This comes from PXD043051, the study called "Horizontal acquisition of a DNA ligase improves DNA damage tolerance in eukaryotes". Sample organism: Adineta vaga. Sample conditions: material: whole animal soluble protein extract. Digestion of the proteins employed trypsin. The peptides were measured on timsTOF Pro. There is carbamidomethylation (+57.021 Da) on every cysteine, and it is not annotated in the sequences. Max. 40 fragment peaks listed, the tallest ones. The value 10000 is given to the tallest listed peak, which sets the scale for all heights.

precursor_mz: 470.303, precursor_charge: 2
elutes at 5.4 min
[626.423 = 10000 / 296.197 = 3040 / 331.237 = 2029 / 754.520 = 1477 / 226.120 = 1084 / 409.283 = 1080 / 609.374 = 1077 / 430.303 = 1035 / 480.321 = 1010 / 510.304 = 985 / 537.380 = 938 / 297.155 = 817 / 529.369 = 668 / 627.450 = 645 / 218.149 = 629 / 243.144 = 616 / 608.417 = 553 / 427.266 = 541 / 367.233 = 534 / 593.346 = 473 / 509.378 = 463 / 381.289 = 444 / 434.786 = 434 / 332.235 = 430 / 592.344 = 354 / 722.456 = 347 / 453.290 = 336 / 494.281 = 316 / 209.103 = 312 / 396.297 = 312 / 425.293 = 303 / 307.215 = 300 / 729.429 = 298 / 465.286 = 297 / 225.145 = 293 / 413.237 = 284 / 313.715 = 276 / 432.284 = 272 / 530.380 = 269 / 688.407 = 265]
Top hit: ANKPVIVAK
Est. probability: 90%
Other candidates: ANKPVVIAK, probability 10%
These differ by one swap of neighbours.
Chemical formula: C43H78N12O11
Theoretical neutral mass: 938.5913 Da
Bonds covered: 6 of 8
Observed mass: 938.591 Da
Order taken from the database: I6-V7, A8-K9
Fragment matches (top candidate): y(2) at 218.149, int NK at 243.144, b(3)-NH3 at 297.155, y(6)++ at 313.715, int PVIV at 409.283, y(4) at 430.303, y(8)++ at 434.786, int PVIVA at 480.321, b(5) at 510.304, y(5) at 529.369, y(6) at 626.423, b(7) at 722.456, y(7) at 754.520